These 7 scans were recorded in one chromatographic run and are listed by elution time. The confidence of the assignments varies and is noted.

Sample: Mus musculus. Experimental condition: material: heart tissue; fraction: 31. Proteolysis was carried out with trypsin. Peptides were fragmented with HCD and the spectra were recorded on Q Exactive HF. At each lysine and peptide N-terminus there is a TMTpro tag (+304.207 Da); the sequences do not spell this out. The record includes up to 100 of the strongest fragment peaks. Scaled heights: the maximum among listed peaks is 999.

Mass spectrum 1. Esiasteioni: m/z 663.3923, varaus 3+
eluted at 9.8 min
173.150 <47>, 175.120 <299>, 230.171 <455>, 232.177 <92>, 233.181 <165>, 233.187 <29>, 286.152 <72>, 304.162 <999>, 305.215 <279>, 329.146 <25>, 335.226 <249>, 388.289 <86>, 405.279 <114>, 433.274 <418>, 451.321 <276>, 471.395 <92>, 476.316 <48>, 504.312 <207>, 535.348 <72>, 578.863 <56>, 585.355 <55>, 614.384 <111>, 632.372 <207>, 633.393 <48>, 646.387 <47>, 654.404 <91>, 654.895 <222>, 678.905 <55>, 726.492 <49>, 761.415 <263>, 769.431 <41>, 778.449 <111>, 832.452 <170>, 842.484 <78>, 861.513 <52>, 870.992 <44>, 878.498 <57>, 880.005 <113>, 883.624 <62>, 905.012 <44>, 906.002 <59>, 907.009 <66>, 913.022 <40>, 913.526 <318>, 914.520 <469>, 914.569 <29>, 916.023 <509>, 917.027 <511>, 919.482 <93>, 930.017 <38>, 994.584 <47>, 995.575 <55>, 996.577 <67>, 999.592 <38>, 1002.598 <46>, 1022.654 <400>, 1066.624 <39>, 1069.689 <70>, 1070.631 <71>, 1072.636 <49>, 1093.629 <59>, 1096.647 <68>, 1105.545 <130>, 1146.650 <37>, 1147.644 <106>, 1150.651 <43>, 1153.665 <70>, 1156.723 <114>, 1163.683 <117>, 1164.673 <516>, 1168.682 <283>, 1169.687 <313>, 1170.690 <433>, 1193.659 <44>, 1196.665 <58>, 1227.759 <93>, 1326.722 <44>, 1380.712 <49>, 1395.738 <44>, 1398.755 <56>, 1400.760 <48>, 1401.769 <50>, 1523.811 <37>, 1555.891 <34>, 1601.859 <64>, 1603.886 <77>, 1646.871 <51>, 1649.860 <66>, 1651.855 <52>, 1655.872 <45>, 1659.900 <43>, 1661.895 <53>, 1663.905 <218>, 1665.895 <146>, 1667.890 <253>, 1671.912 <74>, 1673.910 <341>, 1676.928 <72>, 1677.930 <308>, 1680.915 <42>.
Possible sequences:
- QAQEASGEKK (prob. 0.99)
Elemental formula: C67[13C]21H149N17[15N]6O27; Monoisotopic mass: 1987.1520 Da; Protein match: Leiomodin-1 (Lmod1, Q8BVA4)
Matched peaks:
| m/z | ion |
|---|---|
| 433.274 | b1 |
| 305.215 | intact tag |
| 451.321 | y1 |
| 761.415 | b4 |
| 632.372 | b3 |
| 504.312 | b2 |
| 832.452 | b5 |
| 1105.545 | b8 |
| 1156.723 | y5 |
| 405.279 | a1 |
| 614.384 | y6²⁺ |
| 778.449 | y9²⁺ |
| 919.482 | b6 |
| 1227.759 | y6 |
| 535.348 | y4²⁺ |
| 1069.689 | y4 |
| 883.624 | y2 |
| 578.863 | y5²⁺ |
| 678.905 | y7²⁺ |
| 476.316 | a2 |
| 994.584 | parent²⁺ |
| 769.431 | b9²⁺ |
| 1555.891 | y9 |

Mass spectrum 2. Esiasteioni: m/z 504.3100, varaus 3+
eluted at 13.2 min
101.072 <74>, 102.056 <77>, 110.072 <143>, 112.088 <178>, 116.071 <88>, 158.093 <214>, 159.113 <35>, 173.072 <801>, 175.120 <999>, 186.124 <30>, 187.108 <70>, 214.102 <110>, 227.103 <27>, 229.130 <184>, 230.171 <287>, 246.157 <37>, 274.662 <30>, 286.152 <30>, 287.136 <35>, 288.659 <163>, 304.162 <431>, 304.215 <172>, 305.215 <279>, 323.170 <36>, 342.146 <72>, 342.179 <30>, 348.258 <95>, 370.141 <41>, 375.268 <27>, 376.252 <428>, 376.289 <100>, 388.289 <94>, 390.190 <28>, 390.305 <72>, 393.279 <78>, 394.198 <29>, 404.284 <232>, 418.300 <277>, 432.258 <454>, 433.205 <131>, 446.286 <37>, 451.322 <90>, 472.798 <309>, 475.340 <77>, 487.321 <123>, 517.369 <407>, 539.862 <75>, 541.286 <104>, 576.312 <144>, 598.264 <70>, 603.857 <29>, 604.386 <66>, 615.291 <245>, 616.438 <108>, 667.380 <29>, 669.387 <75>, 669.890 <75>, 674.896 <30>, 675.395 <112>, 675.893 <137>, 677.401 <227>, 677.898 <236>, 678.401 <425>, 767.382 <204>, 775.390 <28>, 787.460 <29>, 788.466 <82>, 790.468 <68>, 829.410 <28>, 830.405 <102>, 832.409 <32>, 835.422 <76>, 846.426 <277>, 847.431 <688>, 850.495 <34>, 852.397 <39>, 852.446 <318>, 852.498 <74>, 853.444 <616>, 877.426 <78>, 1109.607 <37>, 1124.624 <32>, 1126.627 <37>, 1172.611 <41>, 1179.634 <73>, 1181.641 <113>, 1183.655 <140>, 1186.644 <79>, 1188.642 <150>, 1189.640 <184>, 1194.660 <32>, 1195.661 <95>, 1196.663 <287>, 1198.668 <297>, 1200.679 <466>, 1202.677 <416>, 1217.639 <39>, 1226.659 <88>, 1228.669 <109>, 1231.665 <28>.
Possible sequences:
- VIKEEER (prob. 0.85)
Elemental formula: C54[13C]14H117N13[15N]4O20; Monoisotopic mass: 1509.9012 Da; Protein match: Retinol dehydrogenase 13 (Rdh13, Q8CEE7)
Matched peaks:
| m/z | ion |
|---|---|
| 175.120 | y1 |
| 304.162 | y2 |
| 517.369 | b2 |
| 305.215 | intact tag |
| 404.284 | b1 |
| 158.093 | y1-NH3 |
| 112.088 | Imm-R-NH3 |
| 433.205 | y3 |
| 376.289 | a1 |
| 102.056 | Imm-E |
| 475.340 | b3²⁺ |
| 539.862 | b4²⁺ |
| 604.386 | b5²⁺ |
| 287.136 | y2-NH3 |
| 286.152 | y2-H2O |

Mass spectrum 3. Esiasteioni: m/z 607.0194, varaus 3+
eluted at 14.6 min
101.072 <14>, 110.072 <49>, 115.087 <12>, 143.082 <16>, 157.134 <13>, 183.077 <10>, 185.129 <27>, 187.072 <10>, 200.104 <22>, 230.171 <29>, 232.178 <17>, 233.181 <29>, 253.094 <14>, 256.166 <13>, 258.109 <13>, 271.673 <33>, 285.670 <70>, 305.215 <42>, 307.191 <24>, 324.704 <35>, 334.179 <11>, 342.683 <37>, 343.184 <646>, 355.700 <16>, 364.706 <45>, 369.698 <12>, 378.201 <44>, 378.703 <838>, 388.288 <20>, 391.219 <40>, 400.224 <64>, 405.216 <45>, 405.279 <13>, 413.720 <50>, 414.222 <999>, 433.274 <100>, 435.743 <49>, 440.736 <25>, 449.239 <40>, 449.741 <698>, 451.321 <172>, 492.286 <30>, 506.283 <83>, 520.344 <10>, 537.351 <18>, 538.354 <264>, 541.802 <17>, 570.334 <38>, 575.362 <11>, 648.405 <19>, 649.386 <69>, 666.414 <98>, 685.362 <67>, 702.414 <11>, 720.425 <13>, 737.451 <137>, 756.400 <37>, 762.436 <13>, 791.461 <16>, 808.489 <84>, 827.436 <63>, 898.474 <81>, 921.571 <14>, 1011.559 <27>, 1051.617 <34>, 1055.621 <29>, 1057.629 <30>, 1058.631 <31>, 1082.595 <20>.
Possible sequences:
- QHDAAALAAQSK (prob. 0.99)
Elemental formula: C66[13C]14H133N19[15N]4O24; Monoisotopic mass: 1818.0245 Da; Protein match: Actin-binding LIM protein 1 (Ablim1, E9Q9C1)
Matched peaks:
| m/z | ion |
|---|---|
| 414.222 | b5²⁺ |
| 378.703 | b4²⁺ |
| 449.741 | b6²⁺ |
| 343.184 | b3²⁺ |
| 538.354 | y2 |
| 451.321 | y1 |
| 737.451 | y4 |
| 433.274 | b1 |
| 666.414 | y3 |
| 808.489 | y5 |
| 506.283 | b7²⁺ |
| 898.474 | b6 |
| 285.670 | b2²⁺ |
| 649.386 | y3-NH3 |
| 685.362 | b3 |
| 827.436 | b5 |
| 110.072 | Imm-H |
| 405.216 | b5-H2O²⁺ |
| 305.215 | intact tag |
| 570.334 | b2 |
| 756.400 | b4 |
| 324.704 | y3-H2O²⁺ |
| 1011.559 | b7 |
| 185.129 | int AL |
| 440.736 | b6-H2O²⁺ |
| 200.104 | int AQ |
| 1082.595 | b8 |
| 648.405 | y3-H2O |
| 541.802 | b8²⁺ |
| 791.461 | y5-NH3 |
| 143.082 | int AA |
| 253.094 | int HD |
| 921.571 | y6 |
| 101.072 | Imm-Q |
| 157.134 | int AL-CO |
| 720.425 | y4-NH3 |
| 258.109 | int DAA |
| 405.279 | a1 |
| 256.166 | int AAL |
| 115.087 | int AA-CO |
| 369.698 | b4-H2O²⁺ |
| 334.179 | b3-H2O²⁺ |
| 187.072 | int DA |
| 520.344 | y2-H2O |

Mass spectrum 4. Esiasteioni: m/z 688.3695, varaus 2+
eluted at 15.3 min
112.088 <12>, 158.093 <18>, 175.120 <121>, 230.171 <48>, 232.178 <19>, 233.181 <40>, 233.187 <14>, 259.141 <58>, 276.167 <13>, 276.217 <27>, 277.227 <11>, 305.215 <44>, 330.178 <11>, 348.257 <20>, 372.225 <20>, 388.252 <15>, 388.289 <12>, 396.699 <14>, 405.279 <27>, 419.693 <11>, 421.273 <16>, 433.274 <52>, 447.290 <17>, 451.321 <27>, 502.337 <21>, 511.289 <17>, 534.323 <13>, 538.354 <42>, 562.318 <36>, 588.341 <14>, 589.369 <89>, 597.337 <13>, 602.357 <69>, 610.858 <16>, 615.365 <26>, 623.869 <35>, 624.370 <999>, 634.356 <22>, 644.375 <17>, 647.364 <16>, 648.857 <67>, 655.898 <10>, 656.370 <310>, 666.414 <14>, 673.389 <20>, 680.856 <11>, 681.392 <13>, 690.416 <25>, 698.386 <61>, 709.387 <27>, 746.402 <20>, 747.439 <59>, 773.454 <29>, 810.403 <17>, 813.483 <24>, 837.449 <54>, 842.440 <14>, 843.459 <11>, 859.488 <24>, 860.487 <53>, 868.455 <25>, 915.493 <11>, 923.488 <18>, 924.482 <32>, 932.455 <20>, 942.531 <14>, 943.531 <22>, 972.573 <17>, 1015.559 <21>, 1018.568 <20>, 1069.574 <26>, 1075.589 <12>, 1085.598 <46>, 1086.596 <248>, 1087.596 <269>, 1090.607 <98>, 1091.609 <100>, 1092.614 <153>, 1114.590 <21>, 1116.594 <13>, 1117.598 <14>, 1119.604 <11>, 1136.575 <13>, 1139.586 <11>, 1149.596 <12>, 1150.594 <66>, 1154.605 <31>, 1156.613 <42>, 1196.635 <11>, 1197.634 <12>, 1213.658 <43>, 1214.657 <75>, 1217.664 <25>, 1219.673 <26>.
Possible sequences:
- M(ox)SM(ox)TSILTR (prob. 0.90)
Elemental formula: C50[13C]7H103N13[15N]2O19S2; Monoisotopic mass: 1374.7172 Da; Protein match: Leiomodin-2 (Lmod2, Q3UHZ5)
Matched peaks:
| m/z | ion |
|---|---|
| 656.370 | parent-CH4SO²⁺ |
| 175.120 | y1 |
| 589.369 | y5 |
| 259.141 | y2-NH3 |
| 837.449 | y7 |
| 860.487 | y8-CH4SO |
| 305.215 | intact tag |
| 924.482 | y8 |
| 773.454 | y7-CH4SO |
| 690.416 | y6 |
| 502.337 | y4 |
| 673.389 | y6-NH3 |
| 372.225 | y3-NH3 |
| 158.093 | y1-NH3 |
| 923.488 | b6-CH4SO |
| 810.403 | b5-CH4SO |
| 511.289 | a2 |
| 276.167 | y2 |
| 112.088 | Imm-R-NH3 |

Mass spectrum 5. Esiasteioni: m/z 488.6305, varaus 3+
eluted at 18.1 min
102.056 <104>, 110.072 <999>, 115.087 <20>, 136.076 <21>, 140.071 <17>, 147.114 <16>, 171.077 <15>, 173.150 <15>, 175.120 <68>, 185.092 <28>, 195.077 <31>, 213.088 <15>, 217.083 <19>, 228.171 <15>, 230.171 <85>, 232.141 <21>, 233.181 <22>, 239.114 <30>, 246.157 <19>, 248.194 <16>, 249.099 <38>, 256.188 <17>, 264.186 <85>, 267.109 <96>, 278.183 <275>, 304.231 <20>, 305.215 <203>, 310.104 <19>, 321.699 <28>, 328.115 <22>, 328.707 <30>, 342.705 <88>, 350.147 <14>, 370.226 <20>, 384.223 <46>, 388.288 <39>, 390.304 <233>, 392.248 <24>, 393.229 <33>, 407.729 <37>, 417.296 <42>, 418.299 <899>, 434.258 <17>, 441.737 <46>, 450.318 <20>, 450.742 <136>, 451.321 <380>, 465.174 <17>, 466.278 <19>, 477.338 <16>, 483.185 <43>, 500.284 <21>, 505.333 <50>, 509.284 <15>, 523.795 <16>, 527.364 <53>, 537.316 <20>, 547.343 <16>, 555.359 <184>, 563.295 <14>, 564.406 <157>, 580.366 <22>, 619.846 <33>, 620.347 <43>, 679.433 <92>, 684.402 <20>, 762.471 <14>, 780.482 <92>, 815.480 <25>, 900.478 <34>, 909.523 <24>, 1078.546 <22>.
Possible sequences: not identified

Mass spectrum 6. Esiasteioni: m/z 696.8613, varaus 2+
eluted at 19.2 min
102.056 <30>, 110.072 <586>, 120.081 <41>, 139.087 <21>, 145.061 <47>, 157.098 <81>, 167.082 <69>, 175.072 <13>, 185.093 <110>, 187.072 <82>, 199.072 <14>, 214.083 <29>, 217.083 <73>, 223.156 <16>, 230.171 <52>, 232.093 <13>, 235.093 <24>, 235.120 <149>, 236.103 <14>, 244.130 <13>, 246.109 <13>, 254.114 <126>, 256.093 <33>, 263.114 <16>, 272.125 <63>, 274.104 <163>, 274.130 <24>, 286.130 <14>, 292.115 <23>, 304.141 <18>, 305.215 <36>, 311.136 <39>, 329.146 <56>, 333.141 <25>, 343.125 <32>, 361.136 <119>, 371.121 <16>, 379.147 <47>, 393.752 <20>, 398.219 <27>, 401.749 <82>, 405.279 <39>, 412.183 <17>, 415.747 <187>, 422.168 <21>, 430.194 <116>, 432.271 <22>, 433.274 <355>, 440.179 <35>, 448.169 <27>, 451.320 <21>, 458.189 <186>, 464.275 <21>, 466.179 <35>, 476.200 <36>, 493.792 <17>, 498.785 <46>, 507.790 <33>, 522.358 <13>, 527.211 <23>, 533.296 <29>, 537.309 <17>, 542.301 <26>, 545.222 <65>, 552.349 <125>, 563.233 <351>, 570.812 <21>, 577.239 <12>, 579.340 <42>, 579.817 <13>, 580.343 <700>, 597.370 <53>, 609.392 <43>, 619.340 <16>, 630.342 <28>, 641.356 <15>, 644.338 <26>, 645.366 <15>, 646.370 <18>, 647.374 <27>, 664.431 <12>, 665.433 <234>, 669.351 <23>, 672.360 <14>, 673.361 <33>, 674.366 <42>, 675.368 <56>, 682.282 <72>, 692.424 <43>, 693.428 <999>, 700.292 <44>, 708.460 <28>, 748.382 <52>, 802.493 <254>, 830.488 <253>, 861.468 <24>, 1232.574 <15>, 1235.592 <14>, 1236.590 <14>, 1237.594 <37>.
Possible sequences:
- QFLHPSSGES (prob. 0.99)
Elemental formula: C55[13C]7H94N14[15N]2O20; Monoisotopic mass: 1391.7006 Da; Protein match: Mitofusin-1 (Mfn1, Q811U4)
Matched peaks:
| m/z | ion |
|---|---|
| 693.428 | b3 |
| 580.343 | b2 |
| 110.072 | Imm-H |
| 433.274 | b1 |
| 563.233 | y6 |
| 802.493 | a4 |
| 830.488 | b4 |
| 665.433 | a3 |
| 458.189 | int PSSGE |
| 274.104 | y3-H2O |
| 235.120 | int HP |
| 254.114 | int PSS-H2O |
| 552.349 | a2 |
| 361.136 | y4-H2O |
| 185.093 | int PS |
| 187.072 | int GE |
| 157.098 | int PS-CO |
| 217.083 | y2-H2O |
| 682.282 | y7-H2O |
| 167.082 | int PS-H2O |
| 545.222 | y6-H2O |
| 272.125 | int PSS |
| 329.146 | int PSSG |
| 379.147 | y4 |
| 145.061 | int SG |
| 498.785 | b6-H2O²⁺ |
| 700.292 | y7 |
| 120.081 | Imm-F |
| 405.279 | a1 |
| 305.215 | intact tag |
| 466.179 | y5 |
| 507.790 | b6²⁺ |
| 102.056 | Imm-E |
| 214.083 | int SSG-H2O |
| 398.219 | int FLH |
| 448.169 | y5-H2O |
| 542.301 | b7-H2O²⁺ |
| 644.338 | b9²⁺ |
| 235.093 | y2 |
| 292.115 | y3 |
| 570.812 | b8-H2O²⁺ |
| 464.275 | b5²⁺ |
| 232.093 | int SSG |
| 579.817 | b8²⁺ |
| 175.072 | int SS |

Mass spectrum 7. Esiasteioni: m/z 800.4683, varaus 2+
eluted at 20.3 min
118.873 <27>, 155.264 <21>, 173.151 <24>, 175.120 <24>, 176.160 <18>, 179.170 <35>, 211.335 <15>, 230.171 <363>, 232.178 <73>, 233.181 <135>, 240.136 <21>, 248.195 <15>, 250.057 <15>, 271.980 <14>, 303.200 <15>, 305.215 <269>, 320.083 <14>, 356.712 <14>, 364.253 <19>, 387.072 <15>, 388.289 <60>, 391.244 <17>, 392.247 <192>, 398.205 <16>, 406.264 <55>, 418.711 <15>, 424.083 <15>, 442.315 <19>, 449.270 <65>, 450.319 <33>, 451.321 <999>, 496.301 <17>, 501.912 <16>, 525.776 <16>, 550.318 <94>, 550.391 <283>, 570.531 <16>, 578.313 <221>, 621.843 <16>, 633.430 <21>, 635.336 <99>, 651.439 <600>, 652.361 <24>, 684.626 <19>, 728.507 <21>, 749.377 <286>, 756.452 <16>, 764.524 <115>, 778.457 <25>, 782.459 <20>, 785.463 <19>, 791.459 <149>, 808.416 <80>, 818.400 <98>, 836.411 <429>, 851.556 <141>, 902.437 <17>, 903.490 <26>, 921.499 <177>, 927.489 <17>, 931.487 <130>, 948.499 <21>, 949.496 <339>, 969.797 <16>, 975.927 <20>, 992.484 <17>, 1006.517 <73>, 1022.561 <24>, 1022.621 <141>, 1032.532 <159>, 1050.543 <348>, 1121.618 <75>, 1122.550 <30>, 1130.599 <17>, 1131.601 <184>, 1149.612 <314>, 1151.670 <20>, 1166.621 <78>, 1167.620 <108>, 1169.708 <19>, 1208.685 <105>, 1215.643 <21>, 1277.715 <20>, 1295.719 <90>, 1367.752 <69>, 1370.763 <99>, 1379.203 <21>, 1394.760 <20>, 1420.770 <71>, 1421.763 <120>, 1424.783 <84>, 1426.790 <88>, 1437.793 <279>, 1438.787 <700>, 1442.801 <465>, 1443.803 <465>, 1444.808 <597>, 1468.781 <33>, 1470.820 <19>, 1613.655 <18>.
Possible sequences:
- SGEGNSITVK (prob. 0.99)
Elemental formula: C56[13C]14H120N14[15N]4O23; Monoisotopic mass: 1598.9125 Da; Protein match: Multidrug resistance-associated protein 1 (Abcc1, O35379)
Matched peaks:
| m/z | ion |
|---|---|
| 451.321 | y1 |
| 651.439 | y3 |
| 836.411 | b6 |
| 1050.543 | b8 |
| 949.496 | b7 |
| 1149.612 | b9 |
| 749.377 | b5 |
| 550.391 | y2 |
| 305.215 | intact tag |
| 578.313 | b3 |
| 392.247 | b1 |
| 1131.601 | b9-H2O |
| 921.499 | a7 |
| 1032.532 | b8-H2O |
| 791.459 | parent-H2O²⁺ |
| 1022.621 | y7 |
| 851.556 | y5 |
| 931.487 | b7-H2O |
| 764.524 | y4 |
| 1208.685 | y9 |
| 635.336 | b4 |
| 818.400 | b6-H2O |
| 550.318 | a3 |
| 808.416 | a6 |
| 1121.618 | a9 |
| 449.270 | b2 |
| 633.430 | y3-H2O |
| 1151.670 | y8 |
| 364.253 | a1 |